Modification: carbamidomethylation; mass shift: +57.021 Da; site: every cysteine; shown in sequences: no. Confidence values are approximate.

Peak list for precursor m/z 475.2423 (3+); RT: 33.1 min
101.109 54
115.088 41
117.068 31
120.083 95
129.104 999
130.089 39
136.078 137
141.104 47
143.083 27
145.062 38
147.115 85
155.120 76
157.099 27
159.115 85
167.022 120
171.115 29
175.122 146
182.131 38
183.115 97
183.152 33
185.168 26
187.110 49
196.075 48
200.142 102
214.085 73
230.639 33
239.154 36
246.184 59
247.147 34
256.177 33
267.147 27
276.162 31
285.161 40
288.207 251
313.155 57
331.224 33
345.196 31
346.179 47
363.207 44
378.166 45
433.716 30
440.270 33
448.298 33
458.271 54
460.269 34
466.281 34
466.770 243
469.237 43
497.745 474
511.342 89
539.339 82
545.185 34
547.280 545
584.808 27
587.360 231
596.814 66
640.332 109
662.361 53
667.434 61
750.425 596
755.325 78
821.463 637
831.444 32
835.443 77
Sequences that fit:
1) GSSVVGASGFDERR - high
PTMs: none
Elemental formula: C58H94N20O22
Precursor mass error: +14.0 ppm
Share of listed intensity explained: 26%
Bond coverage: 8 of 13
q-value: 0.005
Measured neutral mass: 1422.705 Da
Order not fixed by the main ion series: G1-S2, G6-A7, S8-D11
Annotation: 547.280 -> y10++, 497.745 -> y9++, 175.122 -> y1, 640.332 -> y12++, 120.083 -> immonium F, 214.085 -> b3-H2O, 596.814 -> y11++, 313.155 -> b4-H2O, 469.237 -> p-H2O+++, 145.062 -> b2, 460.269 -> y3, 331.224 -> y2, 230.639 -> y3++, 117.068 -> a2, 433.716 -> y7++

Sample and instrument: Sample details: material: bacterial cells; medium: meat simulation medium; time: exponential growth phase. Enzyme used for proteolysis: trypsin. Precursors were fragmented using HCD; instrument: Q Exactive HF-X.